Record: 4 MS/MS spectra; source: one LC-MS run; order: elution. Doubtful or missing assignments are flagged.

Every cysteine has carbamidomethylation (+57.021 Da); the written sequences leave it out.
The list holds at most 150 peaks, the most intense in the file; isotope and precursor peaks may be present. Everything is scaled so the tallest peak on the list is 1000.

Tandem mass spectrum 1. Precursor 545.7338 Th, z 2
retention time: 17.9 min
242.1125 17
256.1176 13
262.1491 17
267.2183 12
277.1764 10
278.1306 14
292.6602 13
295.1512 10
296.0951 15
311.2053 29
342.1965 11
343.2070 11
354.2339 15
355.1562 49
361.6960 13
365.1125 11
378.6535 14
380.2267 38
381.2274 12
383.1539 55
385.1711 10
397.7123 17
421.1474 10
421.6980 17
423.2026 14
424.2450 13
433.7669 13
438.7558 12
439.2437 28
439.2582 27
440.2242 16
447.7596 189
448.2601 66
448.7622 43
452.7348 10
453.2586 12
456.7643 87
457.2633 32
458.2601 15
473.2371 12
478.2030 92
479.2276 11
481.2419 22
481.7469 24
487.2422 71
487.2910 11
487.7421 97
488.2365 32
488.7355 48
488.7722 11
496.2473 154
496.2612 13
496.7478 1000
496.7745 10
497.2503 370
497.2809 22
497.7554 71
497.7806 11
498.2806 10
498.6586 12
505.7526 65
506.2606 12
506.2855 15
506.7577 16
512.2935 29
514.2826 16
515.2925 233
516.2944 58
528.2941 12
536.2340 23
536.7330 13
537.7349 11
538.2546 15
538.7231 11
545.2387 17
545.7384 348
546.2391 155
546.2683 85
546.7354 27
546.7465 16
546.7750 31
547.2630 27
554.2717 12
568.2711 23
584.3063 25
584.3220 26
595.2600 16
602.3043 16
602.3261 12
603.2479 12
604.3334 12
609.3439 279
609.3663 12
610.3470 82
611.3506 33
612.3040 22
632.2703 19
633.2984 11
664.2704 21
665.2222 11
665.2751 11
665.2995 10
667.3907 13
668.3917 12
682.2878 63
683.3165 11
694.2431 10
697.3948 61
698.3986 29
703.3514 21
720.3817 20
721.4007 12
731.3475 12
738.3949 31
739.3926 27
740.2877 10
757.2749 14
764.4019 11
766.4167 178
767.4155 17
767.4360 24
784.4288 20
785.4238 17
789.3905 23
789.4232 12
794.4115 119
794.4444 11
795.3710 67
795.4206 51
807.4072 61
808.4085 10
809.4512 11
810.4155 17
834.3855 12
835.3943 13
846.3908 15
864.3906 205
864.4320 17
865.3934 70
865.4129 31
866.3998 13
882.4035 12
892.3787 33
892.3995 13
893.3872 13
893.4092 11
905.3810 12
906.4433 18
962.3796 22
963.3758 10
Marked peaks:
| m/z | ion |
|---|---|
| 262.1491 | y2 +SR |
| 515.2925 | y5 +PGV |
| 682.2878 | y6 +S[Phospho] |
| 795.3710 | y7 +L |
| 962.3796 | y8 +S[Phospho] |
| 296.0951 | b2 +KS[Phospho] |
| 343.2070 | y3-H2O |
| 497.2809 | y5-H2O |
| 584.3063 | y6-H3PO4 |
| 664.2704 | y6-H2O |
| 292.6602 | y6-H3PO4(2+) |
| 697.3948 | y7-H3PO4 |
| 864.3906 | y8-H3PO4 |
| 311.2053 | b3-H3PO4 |
| 478.2030 | b4-H3PO4 |
| 632.2703 | b6-H3PO4 |
| 731.3475 | b7-H3PO4 |
| 496.7478 | precursor-H3PO4(2+) |
| 545.7384 | precursor(2+) |
| 421.1474 | int(S[Phospho]PGV) |
| 497.2503 | precursor-H3PO4(2+) isotope |
| 497.7554 | precursor-H3PO4(2+) 2nd isotope |
| 498.2806 | y5-H2O isotope |
| 516.2944 | y5 isotope |
| 546.2391 | precursor(2+) isotope |
| 665.2751 | y6-H2O isotope |
| 698.3986 | y7-H3PO4 isotope |
| 865.3934 | y8-H3PO4 isotope |
| 866.3998 | y8-H3PO4 2nd isotope |
| 963.3758 | y8 isotope |
Call: KS[Phospho]LS[Phospho]PGVSR (confident)
Precursor mass error: -8.3 ppm
Measured neutral mass: 1089.453 Da

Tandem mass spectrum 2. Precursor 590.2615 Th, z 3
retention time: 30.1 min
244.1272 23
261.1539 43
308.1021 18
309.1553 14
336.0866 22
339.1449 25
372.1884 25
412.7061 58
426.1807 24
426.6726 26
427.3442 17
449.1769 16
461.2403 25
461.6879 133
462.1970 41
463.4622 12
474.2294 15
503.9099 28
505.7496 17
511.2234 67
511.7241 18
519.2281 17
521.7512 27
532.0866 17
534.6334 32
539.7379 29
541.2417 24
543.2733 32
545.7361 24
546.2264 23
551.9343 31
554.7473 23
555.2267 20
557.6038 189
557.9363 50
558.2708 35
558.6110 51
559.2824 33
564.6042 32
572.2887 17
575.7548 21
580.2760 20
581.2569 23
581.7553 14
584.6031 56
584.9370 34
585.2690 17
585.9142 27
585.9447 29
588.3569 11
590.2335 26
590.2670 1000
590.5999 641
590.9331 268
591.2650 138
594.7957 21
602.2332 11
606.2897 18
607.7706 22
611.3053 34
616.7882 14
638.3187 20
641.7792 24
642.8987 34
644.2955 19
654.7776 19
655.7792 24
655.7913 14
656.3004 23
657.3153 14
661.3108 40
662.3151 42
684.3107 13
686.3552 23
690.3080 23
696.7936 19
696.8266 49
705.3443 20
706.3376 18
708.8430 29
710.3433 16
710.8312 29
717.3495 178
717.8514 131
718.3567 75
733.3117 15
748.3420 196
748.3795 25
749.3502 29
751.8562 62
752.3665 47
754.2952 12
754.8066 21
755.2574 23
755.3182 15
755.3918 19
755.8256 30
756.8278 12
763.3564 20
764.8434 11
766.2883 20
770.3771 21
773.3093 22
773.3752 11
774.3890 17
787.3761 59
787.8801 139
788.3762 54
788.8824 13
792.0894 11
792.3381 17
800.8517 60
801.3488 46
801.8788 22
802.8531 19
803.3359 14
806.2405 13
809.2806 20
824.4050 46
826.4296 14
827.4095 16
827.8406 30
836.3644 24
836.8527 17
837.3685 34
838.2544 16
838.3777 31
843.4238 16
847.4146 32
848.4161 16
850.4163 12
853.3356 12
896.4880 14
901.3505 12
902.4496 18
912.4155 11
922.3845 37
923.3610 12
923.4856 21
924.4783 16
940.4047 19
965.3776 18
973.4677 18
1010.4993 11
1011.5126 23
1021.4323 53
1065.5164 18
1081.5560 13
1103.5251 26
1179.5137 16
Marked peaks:
| m/z | ion |
|---|---|
| 261.1539 | y2 +NK |
| 461.2403 | y4 +AE |
| 661.3108 | y6 +AE |
| 748.3420 | y7 +S |
| 847.4146 | y8 +V |
| 1065.5164 | y10 +FA |
| 611.3053 | y11(2+) +R |
| 717.3495 | y13(2+) +PD |
| 800.8517 | y14(2+) +S[Phospho] |
| 836.3644 | y15(2+) +A |
| 336.0866 | b3 +PAS[Phospho] |
| 426.1807 | b7(2+) |
| 922.3845 | b8 +A |
| 461.6879 | b8(2+) |
| 1021.4323 | b9 +V |
| 511.2234 | b9(2+) |
| 554.7473 | b10(2+) +S |
| 1179.5137 | b11 +A |
| 654.7776 | b12(2+) +E |
| 690.3080 | b13(2+) +A |
| 754.8066 | b14(2+) +E |
| 244.1272 | y2-NH3 |
| 372.1884 | y3-H2O |
| 644.2955 | y6-NH3 |
| 708.8430 | y13-NH3(2+) |
| 751.8562 | y14-H3PO4(2+) |
| 792.3381 | y14-NH3(2+) |
| 787.3761 | y15-H3PO4(2+) |
| 827.8406 | y15-NH3(2+) |
| 606.2897 | b6-H3PO4 |
| 824.4050 | b8-H3PO4 |
| 412.7061 | b8-H3PO4(2+) |
| 923.4856 | b9-H3PO4 |
| 1010.4993 | b10-H3PO4 |
| 505.7496 | b10-H3PO4(2+) |
| 545.7361 | b10-H2O(2+) |
| 546.2264 | b10-NH3(2+) |
| 1081.5560 | b11-H3PO4 |
| 581.2569 | b11-H2O(2+) |
| 802.8531 | b15-H2O(2+) |
| 803.3359 | b15-NH3(2+) |
| 308.1021 | a3 |
| 557.6038 | precursor-H3PO4(3+) |
| 584.6031 | precursor-NH3(3+) |
| 590.2670 | precursor(3+) |
| 686.3552 | int(PDRFAV) |
| 511.7241 | b9(2+) isotope |
| 557.9363 | precursor-H3PO4(3+) isotope |
| 558.2708 | precursor-H3PO4(3+) 2nd isotope |
| 581.7553 | b11-H2O(2+) isotope |
| 584.9370 | precursor-NH3(3+) isotope |
| 585.2690 | precursor-NH3(3+) 2nd isotope |
| 590.5999 | precursor(3+) isotope |
| 590.9331 | precursor(3+) 2nd isotope |
| 591.2650 | precursor(3+) 3rd isotope |
| 717.8514 | y13(2+) isotope |
| 718.3567 | y13(2+) 2nd isotope |
| 749.3502 | y7 isotope |
| 801.3488 | y14(2+) isotope |
| 848.4161 | y8 isotope |
Call: PAS[Phospho]PDRFAVSAEAENK (fairly confident)
Precursor mass error: -11.4 ppm
Measured neutral mass: 1767.763 Da

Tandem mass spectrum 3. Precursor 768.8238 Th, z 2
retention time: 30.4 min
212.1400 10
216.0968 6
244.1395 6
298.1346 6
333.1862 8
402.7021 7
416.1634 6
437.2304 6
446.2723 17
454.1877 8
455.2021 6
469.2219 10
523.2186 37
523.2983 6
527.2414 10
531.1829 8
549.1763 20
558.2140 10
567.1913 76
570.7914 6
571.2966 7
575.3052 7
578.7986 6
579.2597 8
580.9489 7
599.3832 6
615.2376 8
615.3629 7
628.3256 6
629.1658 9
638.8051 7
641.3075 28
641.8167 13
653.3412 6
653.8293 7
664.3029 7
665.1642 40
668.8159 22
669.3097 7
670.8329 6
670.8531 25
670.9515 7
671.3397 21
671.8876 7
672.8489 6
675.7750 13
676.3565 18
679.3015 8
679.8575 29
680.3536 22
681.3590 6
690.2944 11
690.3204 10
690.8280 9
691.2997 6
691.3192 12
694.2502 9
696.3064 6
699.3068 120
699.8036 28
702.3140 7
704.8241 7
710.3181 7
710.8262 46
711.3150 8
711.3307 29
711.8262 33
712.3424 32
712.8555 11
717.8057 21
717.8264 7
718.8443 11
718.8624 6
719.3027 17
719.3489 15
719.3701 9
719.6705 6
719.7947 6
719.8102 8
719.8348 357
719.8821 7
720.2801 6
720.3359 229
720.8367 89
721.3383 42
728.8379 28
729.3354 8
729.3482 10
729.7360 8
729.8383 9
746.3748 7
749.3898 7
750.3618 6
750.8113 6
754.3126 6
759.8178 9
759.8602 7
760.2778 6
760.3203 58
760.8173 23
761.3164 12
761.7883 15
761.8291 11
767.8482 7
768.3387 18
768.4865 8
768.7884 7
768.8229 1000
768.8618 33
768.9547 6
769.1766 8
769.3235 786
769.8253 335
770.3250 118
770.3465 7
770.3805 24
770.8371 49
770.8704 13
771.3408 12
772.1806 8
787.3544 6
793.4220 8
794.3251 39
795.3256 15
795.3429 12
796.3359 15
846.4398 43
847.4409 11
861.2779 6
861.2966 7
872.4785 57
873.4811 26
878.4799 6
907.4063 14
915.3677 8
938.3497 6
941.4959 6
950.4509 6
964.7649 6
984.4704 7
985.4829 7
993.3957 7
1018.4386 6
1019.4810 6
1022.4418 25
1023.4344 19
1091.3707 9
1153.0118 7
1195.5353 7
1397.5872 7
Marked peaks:
| m/z | ion |
|---|---|
| 333.1862 | y3 +ASR |
| 446.2723 | y4 +L |
| 575.3052 | y5 +E |
| 676.3565 | y6 +T |
| 872.4785 | y8 +PV |
| 244.1395 | b2 +SR |
| 665.1642 | b5 +S[Phospho]SS[Phospho] |
| 861.2966 | b7 +PV |
| 1091.3707 | b9 +TE |
| 941.4959 | y9-H3PO4 |
| 1022.4418 | y9-NH3 |
| 1195.5353 | y11-H3PO4 |
| 567.1913 | b5-H3PO4 |
| 993.3957 | b9-H3PO4 |
| 719.8348 | precursor-H3PO4(2+) |
| 759.8178 | precursor-H2O(2+) |
| 760.3203 | precursor-NH3(2+) |
| 768.8229 | precursor(2+) |
| 720.3359 | precursor-H3PO4(2+) isotope |
| 720.8367 | precursor-H3PO4(2+) 2nd isotope |
| 721.3383 | precursor-H3PO4(2+) 3rd isotope |
| 760.8173 | precursor-NH3(2+) isotope |
| 761.3164 | precursor-NH3(2+) 2nd isotope |
| 873.4811 | y8 isotope |
Call: SRS[Phospho]SS[Phospho]PVTELASR (leaning); else SRSS[Phospho]S[Phospho]PVTELASR (doubtful); else SRS[Phospho]S[Phospho]SPVTELASR (doubtful); else S[Phospho]RSSS[Phospho]PVTELASR (doubtful)
The peaks do not settle the modification site.
Measured neutral mass: 1535.633 Da

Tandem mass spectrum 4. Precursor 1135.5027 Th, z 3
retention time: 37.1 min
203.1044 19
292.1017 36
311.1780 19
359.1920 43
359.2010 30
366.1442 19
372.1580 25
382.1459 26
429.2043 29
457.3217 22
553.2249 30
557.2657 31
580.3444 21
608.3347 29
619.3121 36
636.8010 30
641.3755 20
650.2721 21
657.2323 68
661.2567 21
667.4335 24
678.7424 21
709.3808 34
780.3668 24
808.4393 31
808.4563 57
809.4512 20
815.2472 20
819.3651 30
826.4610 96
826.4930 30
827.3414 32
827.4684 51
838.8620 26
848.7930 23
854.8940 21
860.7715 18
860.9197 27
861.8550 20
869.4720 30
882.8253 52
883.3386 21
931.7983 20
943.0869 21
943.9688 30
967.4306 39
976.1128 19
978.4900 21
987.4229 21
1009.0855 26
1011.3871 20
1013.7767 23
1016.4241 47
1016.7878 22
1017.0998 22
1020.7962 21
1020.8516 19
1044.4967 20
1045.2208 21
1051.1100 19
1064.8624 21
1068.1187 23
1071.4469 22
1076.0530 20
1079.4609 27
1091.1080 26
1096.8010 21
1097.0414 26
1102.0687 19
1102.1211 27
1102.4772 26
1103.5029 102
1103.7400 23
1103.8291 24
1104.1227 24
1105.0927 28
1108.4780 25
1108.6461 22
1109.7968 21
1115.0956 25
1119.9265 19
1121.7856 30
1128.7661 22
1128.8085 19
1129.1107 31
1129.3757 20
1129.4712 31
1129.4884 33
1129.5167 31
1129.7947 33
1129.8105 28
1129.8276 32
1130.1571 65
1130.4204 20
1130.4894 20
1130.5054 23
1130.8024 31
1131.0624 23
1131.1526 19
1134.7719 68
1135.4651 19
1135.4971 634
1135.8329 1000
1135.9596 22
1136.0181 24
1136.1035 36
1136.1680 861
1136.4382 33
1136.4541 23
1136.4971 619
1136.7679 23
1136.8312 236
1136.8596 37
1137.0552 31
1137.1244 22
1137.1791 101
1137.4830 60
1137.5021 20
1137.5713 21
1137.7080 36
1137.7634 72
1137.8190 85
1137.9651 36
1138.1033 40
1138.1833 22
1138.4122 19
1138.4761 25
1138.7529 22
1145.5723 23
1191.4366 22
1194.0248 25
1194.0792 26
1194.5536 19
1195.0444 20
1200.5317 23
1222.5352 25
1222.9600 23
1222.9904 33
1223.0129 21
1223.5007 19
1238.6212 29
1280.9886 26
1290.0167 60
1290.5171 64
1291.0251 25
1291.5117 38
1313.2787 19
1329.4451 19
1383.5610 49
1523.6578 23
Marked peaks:
| m/z | ion |
|---|---|
| 203.1044 | y3(2+) +EEK |
| 882.8253 | y15(2+) |
| 1011.3871 | y18(2+) +GTV |
| 1290.0167 | y24(2+) |
| 1523.6578 | y29(2+) |
| 359.1920 | b4 |
| 826.4610 | b9 |
| 1280.9886 | y24-H2O(2+) |
| 709.3808 | b8-H2O |
| 808.4563 | b9-H2O |
| 1129.4884 | precursor-H2O(3+) |
| 1135.4971 | precursor(3+) |
| 827.4684 | b9 isotope |
| 1135.8329 | precursor(3+) isotope |
| 1290.5171 | y24(2+) isotope |
| 1291.0251 | y24(2+) 2nd isotope |
Call: TVGTPIASVPGSTNTGTVPGSEKDSDS[Phospho]M[Oxidation]ETEEK (doubtful); else TVGTPIASVPGSTNTGTVPGSEKDS[Phospho]DSM[Oxidation]ETEEK (doubtful); else TVGTPIASVPGSTNTGTVPGSEKDSDSM[Oxidation]ET[Phospho]EEK (doubtful)
The peaks do not settle the modification site.
Measured neutral mass: 3403.486 Da

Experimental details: The sample is from Homo sapiens. For digestion, trypsin was used. The mass spectrometer used for acquisition was autoflex.